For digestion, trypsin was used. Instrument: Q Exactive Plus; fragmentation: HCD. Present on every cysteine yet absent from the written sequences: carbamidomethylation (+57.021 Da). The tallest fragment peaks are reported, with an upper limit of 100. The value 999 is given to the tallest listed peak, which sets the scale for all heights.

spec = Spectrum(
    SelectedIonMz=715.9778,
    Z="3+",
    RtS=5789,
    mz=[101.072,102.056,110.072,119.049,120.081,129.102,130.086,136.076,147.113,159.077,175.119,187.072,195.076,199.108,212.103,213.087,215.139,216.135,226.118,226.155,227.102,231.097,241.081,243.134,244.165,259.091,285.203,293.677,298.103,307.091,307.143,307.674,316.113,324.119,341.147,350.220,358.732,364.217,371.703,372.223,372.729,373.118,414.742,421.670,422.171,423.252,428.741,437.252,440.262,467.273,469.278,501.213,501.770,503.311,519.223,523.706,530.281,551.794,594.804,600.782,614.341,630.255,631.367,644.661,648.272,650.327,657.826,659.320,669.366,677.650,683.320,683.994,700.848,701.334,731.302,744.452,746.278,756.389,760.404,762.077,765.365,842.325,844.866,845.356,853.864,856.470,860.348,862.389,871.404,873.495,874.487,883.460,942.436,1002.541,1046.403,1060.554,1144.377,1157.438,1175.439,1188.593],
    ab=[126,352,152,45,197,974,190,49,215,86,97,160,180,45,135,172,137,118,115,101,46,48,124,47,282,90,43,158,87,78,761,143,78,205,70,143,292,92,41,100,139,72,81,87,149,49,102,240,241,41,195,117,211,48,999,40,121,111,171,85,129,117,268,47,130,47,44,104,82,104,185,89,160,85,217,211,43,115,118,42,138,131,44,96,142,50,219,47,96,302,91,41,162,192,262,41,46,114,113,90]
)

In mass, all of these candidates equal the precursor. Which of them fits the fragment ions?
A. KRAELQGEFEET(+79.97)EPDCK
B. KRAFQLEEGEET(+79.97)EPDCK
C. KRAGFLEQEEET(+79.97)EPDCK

Answer: B, KRAFQLEEGEET(+79.97)EPDCK. b and y ions matched in the spectrum: 10 for A, 19 for B and 10 for C.

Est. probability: 99%
Peak labels:
101.072 → imm. Q
102.056 → imm. E
120.081 → imm. F
129.102 → y1-H2O
130.086 → y1-NH3
147.113 → y1
159.077 → int. EG-CO
187.072 → int. EG
199.108 → int. EP-CO
213.087 → int. PD
215.139 → int. LE-CO
227.102 → int. EP
231.097 → int. EE-CO
241.081 → int. EE-H2O
243.134 → int. LE
259.091 → int. EE
285.203 → b2
298.103 → int. EEG-H2O
307.143 → y2
307.674 → b5-NH3++
316.113 → int. EEG
364.217 → b6-NH3++
372.729 → b6++
373.118 → int. PDC
422.171 → y3
428.741 → b7-NH3++
437.252 → b7++
501.213 → y4-H2O
501.770 → b8++
503.311 → b4
519.223 → y4
523.706 → y9-H3PO4++
530.281 → b9++
594.804 → b10++
614.341 → b5-NH3
630.255 → y5-H2O
631.367 → b5
648.272 → y5
650.327 → b11-H2O++
659.320 → b11++
683.320 → prec-H3PO4+++
700.848 → b12-H3PO4++
731.302 → y6-H3PO4
744.452 → b6
765.365 → b13-H3PO4++
853.864 → b14-H2O++
856.470 → b7-NH3
860.348 → y7-H3PO4
871.404 → b15-H3PO4++
873.495 → b7
1002.541 → b8
1046.403 → y9-H3PO4
1144.377 → y9
1175.439 → y10-H3PO4
1188.593 → b10